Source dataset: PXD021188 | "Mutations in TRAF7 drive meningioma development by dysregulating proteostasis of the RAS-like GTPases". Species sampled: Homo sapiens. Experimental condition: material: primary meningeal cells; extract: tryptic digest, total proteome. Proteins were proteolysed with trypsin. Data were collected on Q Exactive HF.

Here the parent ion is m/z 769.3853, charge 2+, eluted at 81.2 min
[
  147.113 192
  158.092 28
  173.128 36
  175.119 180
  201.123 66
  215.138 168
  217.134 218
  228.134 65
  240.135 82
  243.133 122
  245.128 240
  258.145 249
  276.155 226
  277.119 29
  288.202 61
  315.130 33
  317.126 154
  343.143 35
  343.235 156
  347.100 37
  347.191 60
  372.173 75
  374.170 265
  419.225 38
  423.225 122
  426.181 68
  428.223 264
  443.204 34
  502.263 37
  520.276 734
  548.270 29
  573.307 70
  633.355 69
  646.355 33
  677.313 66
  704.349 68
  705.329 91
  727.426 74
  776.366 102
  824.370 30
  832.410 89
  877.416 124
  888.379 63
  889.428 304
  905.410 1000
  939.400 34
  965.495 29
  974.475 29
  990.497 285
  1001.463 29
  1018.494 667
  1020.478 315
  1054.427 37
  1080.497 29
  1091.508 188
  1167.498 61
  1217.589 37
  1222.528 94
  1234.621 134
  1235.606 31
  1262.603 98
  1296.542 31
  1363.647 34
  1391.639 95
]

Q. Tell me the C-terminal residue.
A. Lysine (K)

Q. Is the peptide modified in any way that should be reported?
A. No, none.

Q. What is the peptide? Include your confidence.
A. RGVDYNAEIPFEK
Estimated probability: 0.99

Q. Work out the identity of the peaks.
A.
m/z 147.113: y1
m/z 215.138: EI-CO internal
m/z 217.134: PF-CO internal
m/z 243.133: EI internal
m/z 245.128: PF internal
m/z 258.145: y2-H2O
m/z 276.155: y2
m/z 277.119: FE internal
m/z 315.130: NAE internal
m/z 374.170: PFE internal
m/z 423.225: y3
m/z 428.223: b4
m/z 502.263: y4-H2O
m/z 520.276: y4
m/z 633.355: y5
m/z 705.329: b6
m/z 776.366: b7
m/z 877.416: a8
m/z 888.379: b8-NH3
m/z 905.410: b8
m/z 990.497: a9
m/z 1001.463: b9-NH3
m/z 1018.494: b9
m/z 1234.621: a11
m/z 1262.603: b11
m/z 1363.647: y12-H2O
m/z 1391.639: b12

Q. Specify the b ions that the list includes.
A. b4, b6, b7, b8, b9, b11 and b12.

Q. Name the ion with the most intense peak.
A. The peak at m/z 905.410 is b8: the first 8 residues (RGVDYNAE), charge 1+.

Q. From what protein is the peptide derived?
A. Cell division cycle 5-like protein (CDC5L, Q99459), residues 206 to 218.

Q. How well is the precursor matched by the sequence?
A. Theoretical m/z 769.3859; mass error -0.8 ppm.